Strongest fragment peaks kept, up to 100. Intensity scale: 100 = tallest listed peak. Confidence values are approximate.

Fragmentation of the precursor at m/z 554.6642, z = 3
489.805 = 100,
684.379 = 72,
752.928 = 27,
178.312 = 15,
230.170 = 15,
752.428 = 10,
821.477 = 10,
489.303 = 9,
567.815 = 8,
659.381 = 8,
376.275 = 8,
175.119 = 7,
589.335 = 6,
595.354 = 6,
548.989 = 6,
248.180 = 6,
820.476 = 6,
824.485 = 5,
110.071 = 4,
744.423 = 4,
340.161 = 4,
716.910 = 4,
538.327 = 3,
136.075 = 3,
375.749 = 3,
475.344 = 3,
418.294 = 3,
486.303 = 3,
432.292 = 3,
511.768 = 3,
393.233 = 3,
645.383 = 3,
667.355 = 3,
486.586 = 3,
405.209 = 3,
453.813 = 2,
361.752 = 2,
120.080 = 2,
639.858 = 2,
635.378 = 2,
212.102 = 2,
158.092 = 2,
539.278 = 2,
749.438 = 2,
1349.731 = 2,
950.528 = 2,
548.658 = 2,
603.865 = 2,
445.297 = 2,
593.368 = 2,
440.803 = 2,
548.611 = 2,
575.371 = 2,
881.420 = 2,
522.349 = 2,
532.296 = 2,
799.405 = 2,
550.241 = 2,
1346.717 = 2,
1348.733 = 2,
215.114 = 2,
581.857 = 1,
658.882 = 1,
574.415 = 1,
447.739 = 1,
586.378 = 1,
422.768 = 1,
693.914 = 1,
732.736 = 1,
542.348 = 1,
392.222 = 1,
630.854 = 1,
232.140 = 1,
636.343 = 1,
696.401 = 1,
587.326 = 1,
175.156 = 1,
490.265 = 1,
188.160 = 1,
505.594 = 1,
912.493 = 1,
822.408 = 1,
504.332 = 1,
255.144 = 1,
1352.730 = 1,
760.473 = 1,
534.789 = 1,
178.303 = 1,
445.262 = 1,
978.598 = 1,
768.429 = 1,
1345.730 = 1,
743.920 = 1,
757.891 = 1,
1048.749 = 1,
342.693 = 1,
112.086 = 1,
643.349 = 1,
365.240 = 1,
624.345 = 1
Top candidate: (tmt)-YK(tmt)IDPNQIGR (confidence 99%)
Theoretical neutral mass: 1660.9666 Da
Error: +2.5 ppm
Backbone bonds with an ion: 9 of 9
Order not fixed by the main ion series: none
Assignments: 112.09 -> Imm-R-NH3 | 136.08 -> Imm-Y | 158.09 -> y1-NH3 | 175.12 -> y1 | 212.10 -> internal PN | 215.11 -> y2-NH3 | 230.17 -> whole tag | 232.14 -> y2 | 340.16 -> internal PNQ | 342.69 -> y6²⁺ | 365.24 -> a1 | 375.75 -> b2²⁺ | 393.23 -> b1 | 432.29 -> b3²⁺ | 447.74 -> y8-H2O²⁺ | 489.81 -> b4²⁺ | 538.33 -> b5²⁺ | 548.66 -> precursor-H2O³⁺ | 548.99 -> precursor-NH3³⁺ | 586.38 -> internal K(tmt)ID | 587.33 -> y5 | 595.35 -> b6²⁺ | 635.38 -> y9²⁺ | 659.38 -> b7²⁺ | 667.36 -> y6-NH3 | 684.38 -> y6 | 799.41 -> y7 | 912.49 -> y8 | 978.60 -> b4

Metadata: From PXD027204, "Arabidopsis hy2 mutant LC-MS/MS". Sample from Arabidopsis thaliana. Sample conditions: strain: Col-4; material: seedlings; genotype: wild type; medium: half-strength Murashige and Skoog, 1% sucrose, agar; fraction: 5. The proteins were cleaved with trypsin. Fragmentation by HCD; spectra measured on Orbitrap Fusion Lumos.